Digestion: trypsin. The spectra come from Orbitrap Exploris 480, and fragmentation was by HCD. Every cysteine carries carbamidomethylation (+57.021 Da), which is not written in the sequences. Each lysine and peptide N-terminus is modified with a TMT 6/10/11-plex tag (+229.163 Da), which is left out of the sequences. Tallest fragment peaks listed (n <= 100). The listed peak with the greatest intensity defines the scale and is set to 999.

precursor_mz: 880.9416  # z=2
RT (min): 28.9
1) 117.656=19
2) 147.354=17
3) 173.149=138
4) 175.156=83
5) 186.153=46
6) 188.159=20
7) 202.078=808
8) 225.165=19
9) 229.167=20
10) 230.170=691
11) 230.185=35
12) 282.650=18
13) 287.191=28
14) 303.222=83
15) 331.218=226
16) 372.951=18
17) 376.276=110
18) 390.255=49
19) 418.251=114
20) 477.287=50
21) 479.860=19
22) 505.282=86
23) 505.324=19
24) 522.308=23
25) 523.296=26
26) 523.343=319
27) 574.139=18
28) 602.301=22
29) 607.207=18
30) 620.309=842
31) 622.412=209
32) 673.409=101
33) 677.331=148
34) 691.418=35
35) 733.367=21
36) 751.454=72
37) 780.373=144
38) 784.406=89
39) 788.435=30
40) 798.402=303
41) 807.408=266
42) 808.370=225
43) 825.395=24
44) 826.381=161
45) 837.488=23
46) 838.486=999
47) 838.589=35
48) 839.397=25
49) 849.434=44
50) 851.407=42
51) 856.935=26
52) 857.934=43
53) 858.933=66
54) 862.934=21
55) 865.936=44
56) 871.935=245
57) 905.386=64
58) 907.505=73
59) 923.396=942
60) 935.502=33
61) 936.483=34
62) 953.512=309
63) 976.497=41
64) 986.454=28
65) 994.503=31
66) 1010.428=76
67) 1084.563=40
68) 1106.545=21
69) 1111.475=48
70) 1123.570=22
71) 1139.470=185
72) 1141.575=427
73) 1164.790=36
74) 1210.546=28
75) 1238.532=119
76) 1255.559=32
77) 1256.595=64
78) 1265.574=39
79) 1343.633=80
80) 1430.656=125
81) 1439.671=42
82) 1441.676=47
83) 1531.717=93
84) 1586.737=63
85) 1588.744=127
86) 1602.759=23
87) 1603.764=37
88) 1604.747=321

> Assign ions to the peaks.
230.170 = whole tag, 303.222 = a1, 331.218 = b1, 390.255 = a2, 418.251 = b2, 477.287 = a3, 505.282 = b3, 523.343 = y2, 602.301 = b4-H2O, 620.309 = b4, 622.412 = y3, 673.409 = internal SEVK, 677.331 = b5, 751.454 = y4, 780.373 = a6, 798.402 = b11++, 808.370 = b6, 838.486 = y5, 871.935 = parent-H2O++, 905.386 = b7-H2O, 923.396 = b7, 935.502 = y6-H2O, 936.483 = y6-NH3, 953.512 = y6, 1010.428 = b8, 1111.475 = a9, 1123.570 = y8-H2O, 1139.470 = b9, 1141.575 = y8, 1210.546 = a10, 1238.532 = b10, 1256.595 = y9, 1343.633 = y10, 1430.656 = y11

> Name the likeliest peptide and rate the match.
TSSDGMN[+0.9840]SEVKF - near certain, 99%

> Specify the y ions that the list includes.
y2, y3, y4, y5, y6, y8, y9, y10 and y11.

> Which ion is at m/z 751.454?
That's y4 at m/z 751.454, in other words the last 4 residues (EVKF), charge 1+.